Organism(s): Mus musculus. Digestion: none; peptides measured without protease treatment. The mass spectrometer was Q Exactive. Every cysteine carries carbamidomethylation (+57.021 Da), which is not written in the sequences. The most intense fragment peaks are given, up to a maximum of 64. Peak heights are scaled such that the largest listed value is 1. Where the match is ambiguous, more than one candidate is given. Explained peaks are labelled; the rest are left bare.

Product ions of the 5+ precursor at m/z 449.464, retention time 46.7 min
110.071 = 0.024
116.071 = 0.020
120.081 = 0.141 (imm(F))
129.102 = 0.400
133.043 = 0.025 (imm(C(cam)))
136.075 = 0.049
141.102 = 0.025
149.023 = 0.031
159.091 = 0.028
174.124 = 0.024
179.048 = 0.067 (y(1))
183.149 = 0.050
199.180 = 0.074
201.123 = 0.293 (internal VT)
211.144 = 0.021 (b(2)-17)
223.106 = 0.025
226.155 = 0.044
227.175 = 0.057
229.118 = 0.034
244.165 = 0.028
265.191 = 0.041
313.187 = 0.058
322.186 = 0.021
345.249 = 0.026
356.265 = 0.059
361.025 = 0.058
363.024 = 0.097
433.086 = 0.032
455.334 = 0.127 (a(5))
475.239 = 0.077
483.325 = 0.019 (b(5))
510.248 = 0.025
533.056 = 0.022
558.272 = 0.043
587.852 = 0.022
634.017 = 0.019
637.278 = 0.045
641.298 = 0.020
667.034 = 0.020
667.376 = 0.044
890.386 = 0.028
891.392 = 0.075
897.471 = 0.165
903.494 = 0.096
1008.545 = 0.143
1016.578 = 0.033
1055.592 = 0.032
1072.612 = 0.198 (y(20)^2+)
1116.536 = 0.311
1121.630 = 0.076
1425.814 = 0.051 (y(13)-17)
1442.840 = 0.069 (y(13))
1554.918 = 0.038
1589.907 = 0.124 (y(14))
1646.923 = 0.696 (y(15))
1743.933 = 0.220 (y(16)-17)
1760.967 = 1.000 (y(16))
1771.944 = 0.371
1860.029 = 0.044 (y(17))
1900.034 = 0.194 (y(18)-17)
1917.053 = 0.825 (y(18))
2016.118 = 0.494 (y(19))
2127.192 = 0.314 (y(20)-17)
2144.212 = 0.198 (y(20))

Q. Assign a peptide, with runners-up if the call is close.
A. VKVGVNGFGRIGRLVTRAAIC
Reliability: 0.99

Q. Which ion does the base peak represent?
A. The peak at m/z 1760.967 is y(16): the last 16 residues (NGFGRIGRLVTRAAIC), charge 1+.

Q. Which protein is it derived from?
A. Glyceraldehyde-3-phosphate dehydrogenase (Gapdh, P16858), residues 2 to 22 (shared; other genes: 1).